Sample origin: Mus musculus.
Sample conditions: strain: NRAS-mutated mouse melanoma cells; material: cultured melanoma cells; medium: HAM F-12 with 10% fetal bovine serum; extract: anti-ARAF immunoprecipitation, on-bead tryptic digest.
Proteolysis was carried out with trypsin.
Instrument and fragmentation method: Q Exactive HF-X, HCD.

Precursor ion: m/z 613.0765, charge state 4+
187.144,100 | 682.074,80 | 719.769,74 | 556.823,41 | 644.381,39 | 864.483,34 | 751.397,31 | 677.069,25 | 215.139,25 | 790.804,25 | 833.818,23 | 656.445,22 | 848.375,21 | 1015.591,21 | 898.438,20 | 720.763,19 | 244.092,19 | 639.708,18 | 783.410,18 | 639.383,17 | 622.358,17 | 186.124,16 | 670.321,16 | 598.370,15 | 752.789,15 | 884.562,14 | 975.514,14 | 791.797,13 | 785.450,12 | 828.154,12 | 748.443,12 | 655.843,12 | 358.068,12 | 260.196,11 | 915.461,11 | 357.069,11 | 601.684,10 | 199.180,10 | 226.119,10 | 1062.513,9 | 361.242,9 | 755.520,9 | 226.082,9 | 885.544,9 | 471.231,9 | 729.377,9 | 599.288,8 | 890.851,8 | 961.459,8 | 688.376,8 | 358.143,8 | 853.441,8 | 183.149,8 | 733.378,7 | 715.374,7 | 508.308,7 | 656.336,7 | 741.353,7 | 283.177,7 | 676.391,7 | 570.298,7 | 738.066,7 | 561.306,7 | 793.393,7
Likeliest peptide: DQARQALDKLNGFQLENFTLK
Estimated probability: 0.99
PTMs: none
Chemical formula: C108H173N31O34
Monoisotopic mass: 2448.2761 Da
Precursor error: +0.3 ppm
Intensity explained: 24%
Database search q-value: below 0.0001
Protein match: Insulin-like growth factor 2 mRNA-binding protein 3 (Igf2bp3, Q9CPN8)
Residues: 130-150
Measured neutral mass: 2448.277 Da
Peak assignments:
187.144,100 "unassigned" | 682.074,80 "unassigned" | 719.769,74 "unassigned" | 556.823,41 "unassigned" | 644.381,39 "unassigned" | 864.483,34 "y7+" | 751.397,31 "y6+" | 677.069,25 "unassigned" | 215.139,25 "unassigned" | 790.804,25 "unassigned" | 833.818,23 "unassigned" | 656.445,22 "unassigned" | 848.375,21 "unassigned" | 1015.591,21 "unassigned" | 898.438,20 "b8+" | 720.763,19 "unassigned" | 244.092,19 "b2+" | 639.708,18 "unassigned" | 783.410,18 "b7+" | 639.383,17 "unassigned" | 622.358,17 "y5+" | 186.124,16 "unassigned" | 670.321,16 "b6+" | 598.370,15 "unassigned" | 752.789,15 "unassigned" | 884.562,14 "unassigned" | 975.514,14 "y8-NH3+" | 791.797,13 "unassigned" | 785.450,12 "unassigned" | 828.154,12 "unassigned" | 748.443,12 "unassigned" | 655.843,12 "b12++" | 358.068,12 "unassigned" | 260.196,11 "y2+" | 915.461,11 "unassigned" | 357.069,11 "unassigned" | 601.684,10 "unassigned" | 199.180,10 "unassigned" | 226.119,10 "unassigned" | 1062.513,9 "unassigned" | 361.242,9 "y3+" | 755.520,9 "unassigned" | 226.082,9 "b2-H2O+" | 885.544,9 "unassigned" | 471.231,9 "b4+" | 729.377,9 "b13++" | 599.288,8 "b5+" | 890.851,8 "unassigned" | 961.459,8 "unassigned" | 688.376,8 "unassigned" | 358.143,8 "unassigned" | 853.441,8 "unassigned" | 183.149,8 "unassigned" | 733.378,7 "y6-H2O+" | 715.374,7 "unassigned" | 508.308,7 "y4+" | 656.336,7 "unassigned" | 741.353,7 "unassigned" | 283.177,7 "unassigned" | 676.391,7 "unassigned" | 570.298,7 "y9++" | 738.066,7 "unassigned" | 561.306,7 "b10-H2O++" | 793.393,7 "b14++"